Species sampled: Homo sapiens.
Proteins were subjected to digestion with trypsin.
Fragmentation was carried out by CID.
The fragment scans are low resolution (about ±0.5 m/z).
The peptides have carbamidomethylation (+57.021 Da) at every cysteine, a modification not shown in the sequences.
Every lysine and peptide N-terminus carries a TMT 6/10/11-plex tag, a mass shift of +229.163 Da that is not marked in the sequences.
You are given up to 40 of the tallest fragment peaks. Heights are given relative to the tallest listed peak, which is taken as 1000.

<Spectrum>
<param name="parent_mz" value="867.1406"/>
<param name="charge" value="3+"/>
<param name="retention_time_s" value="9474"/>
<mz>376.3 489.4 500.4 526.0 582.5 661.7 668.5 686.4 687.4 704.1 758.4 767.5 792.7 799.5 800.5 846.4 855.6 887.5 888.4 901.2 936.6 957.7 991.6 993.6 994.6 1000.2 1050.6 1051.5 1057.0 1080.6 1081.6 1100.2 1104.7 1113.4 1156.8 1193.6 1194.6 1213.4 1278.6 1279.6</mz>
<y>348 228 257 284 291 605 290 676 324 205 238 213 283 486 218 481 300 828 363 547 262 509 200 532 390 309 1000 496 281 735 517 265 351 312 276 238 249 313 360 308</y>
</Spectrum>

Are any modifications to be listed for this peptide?
None to report.

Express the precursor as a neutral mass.
Applying (m/z − 1.00728) × 3 yields 2598.400 Da.

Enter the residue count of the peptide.
Residue count: 22.

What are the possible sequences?
LANTEEYIDGALSGHLGEVLIR - high, 99%

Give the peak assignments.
[(1050.6, "b7 or b18^2"), (887.5, "b6"), (1080.6, "y10"), (686.4, "y6"), (661.7, "y13^2"), (901.2, "b15^2"), (993.6, "y9"), (1081.6, "y10 isotope"), (957.7, "b16^2"), (799.5, "y7"), (994.6, "y9 isotope"), (888.4, "b6 isotope"), (1278.6, "b9"), (687.4, "y6 isotope"), (1213.4, "b21^2"), (1279.6, "b9 isotope"), (582.5, "b8^2"), (668.5, "b10^2 or y6-H2O"), (526.0, "b7^2"), (1156.8, "b20^2"), (1100.2, "b19^2"), (936.6, "y8"), (500.4, "y4"), (758.4, "b5"), (1193.6, "y11"), (800.5, "y7 isotope"), (704.1, "b11^2")]